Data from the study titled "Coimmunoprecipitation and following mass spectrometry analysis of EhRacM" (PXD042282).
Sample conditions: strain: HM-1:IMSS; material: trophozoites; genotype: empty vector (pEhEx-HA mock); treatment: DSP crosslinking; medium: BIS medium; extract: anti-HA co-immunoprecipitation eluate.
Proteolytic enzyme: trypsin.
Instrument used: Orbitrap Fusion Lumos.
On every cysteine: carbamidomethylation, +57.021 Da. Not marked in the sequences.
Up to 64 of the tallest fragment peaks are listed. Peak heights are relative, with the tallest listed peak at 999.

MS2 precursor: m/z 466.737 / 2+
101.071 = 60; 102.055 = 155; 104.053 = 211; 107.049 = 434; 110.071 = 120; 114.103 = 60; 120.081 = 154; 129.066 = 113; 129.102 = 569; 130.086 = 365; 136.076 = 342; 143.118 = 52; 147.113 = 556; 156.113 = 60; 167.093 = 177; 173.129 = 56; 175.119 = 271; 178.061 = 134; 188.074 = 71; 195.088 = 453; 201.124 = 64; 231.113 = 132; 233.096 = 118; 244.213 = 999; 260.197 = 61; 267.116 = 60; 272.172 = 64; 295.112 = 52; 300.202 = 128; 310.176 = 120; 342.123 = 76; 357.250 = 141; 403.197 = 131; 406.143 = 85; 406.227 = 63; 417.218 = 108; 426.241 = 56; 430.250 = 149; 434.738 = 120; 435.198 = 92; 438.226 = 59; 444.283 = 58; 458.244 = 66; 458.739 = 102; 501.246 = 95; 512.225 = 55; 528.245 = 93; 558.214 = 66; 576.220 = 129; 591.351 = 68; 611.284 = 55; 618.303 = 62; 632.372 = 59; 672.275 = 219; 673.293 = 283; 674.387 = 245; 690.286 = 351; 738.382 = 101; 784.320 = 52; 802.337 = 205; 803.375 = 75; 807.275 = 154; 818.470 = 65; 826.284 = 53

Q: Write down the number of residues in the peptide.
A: The peptide is 8 residues long.

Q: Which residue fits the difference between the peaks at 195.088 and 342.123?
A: A difference of 147.035 is observed; it matches methionine (M) with oxidation, residue mass 147.035.

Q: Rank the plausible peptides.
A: GHM[Oxidation]FSPLK (firm)

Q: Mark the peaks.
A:
mz,ion
129.102,y1-H2O
147.113,y1
195.088,b2
130.086,y1-NH3
674.387,y6-CH4SO
104.053,M immonium
167.093,a2
120.081,F immonium
357.250,y3
576.220,b5
434.738,precursor-CH4SO^2+
110.071,H immonium
738.382,y6
342.123,b3
591.351,y5
558.214,b5-H2O
406.227,y7-CH4SO^2+
260.197,y2
438.226,y7^2+
444.283,y4
512.225,b5-CH4SO

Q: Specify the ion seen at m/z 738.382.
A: That's y6 at m/z 738.382, in other words the last 6 residues (MFSPLK), charge 1+.

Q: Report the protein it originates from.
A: Large ribosomal subunit protein uL4 (RPL4, O15594), residues 99 to 106 (other genes whose proteins hold it: 3).

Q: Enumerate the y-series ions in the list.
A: y1, y2, y3, y4, y5, y6 and y7.